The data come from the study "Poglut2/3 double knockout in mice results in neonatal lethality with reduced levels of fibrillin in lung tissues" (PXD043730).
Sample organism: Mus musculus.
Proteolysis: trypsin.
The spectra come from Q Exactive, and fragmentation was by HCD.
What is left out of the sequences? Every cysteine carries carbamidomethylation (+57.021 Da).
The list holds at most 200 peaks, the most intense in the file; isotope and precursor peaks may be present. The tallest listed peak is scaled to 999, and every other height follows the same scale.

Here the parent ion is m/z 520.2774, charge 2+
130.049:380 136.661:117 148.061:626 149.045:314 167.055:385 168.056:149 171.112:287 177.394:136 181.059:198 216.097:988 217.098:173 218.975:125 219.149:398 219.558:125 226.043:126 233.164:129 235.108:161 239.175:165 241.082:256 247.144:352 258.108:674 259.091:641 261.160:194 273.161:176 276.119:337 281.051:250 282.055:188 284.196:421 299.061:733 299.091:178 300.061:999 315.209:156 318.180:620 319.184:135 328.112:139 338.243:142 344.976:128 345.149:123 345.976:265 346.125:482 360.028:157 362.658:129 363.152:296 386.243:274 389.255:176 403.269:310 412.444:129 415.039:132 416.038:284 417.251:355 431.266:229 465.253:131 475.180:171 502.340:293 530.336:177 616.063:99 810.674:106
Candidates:
- LGLFVFSQE [0.99]
Molecular formula: C50H74N10O14
Bond coverage: 7 of 8
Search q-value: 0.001
Precursor neutral mass: 1038.540 Da
Order not shown by the fragments: L1-G2
Annotated peaks: {"130.049": "y1-H2O", "148.061": "y1", "171.112": "b2", "258.108": "y2-H2O", "259.091": "y2-NH3", "276.119": "y2", "284.196": "b3", "318.180": "internal GLF", "319.184": "internal GLF M+1", "346.125": "y3-NH3", "363.152": "y3", "403.269": "a4", "417.251": "internal GLFV", "431.266": "b4", "502.340": "a5", "530.336": "b5"}